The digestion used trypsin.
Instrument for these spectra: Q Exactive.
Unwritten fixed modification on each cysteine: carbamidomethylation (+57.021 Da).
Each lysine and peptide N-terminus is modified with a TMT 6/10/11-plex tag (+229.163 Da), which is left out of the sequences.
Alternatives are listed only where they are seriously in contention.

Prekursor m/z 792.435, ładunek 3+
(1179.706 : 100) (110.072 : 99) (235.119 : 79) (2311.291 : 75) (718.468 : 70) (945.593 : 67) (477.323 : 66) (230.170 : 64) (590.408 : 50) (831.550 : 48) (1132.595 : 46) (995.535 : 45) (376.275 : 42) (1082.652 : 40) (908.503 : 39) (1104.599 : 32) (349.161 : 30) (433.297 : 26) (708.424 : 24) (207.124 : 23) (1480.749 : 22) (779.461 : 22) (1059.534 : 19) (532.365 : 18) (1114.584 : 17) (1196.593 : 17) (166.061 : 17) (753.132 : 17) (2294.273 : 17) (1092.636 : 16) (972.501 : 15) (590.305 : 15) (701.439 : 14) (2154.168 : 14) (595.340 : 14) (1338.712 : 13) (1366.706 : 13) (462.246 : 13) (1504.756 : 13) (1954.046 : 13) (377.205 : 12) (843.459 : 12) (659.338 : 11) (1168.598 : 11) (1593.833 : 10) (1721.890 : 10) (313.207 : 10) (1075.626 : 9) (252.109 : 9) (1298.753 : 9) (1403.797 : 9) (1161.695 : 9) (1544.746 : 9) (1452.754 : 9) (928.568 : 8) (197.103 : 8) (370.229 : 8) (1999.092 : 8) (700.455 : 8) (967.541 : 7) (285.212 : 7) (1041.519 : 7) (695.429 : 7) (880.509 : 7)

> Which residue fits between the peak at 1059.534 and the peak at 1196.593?
Difference 137.059, in line with histidine (H) (residue mass 137.059).

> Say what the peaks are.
{"y1": 376.275, "y2": 477.323, "y3": 590.408, "y4": 718.468, "y5": 831.550, "y6": 945.593, "y7": 1082.652, "y8": 1179.706, "y10": 1403.797, "y17": 1999.092, "b1": 377.205, "b5": 659.338, "b7": 843.459, "b8": 972.501, "b9": 1059.534, "b10": 1196.593, "b13": 1544.746, "y4-H2O": 700.455, "y4-NH3": 701.439, "y6-NH3": 928.568, "y8-H2O": 1161.695, "y9-H2O": 1298.753, "b2-CH4SO": 370.229, "b5-CH4SO": 595.340, "b6-CH4SO": 708.424, "b7-CH4SO": 779.461, "b8-CH4SO": 908.503, "b9-CH4SO": 995.535, "b9-H2O": 1041.519, "b10-CH4SO": 1132.595, "b12-CH4SO": 1366.706, "b13-CH4SO": 1480.749, "b14-CH4SO": 1593.833, "b15-CH4SO": 1721.890, "a10": 1168.598, "internal-HP-CO": 207.124, "internal-HP": 235.119, "internal-HN": 252.109, "internal-PHN": 349.161, "internal-PHNI": 462.246, "internal-PHNIQ": 590.305, "immonium H": 110.072, "cleaved tag": 230.170}

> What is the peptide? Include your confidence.
M(+15.99)GPAGLAESHPHNIQITK, probability 0.99

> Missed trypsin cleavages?
Missed sites: 0.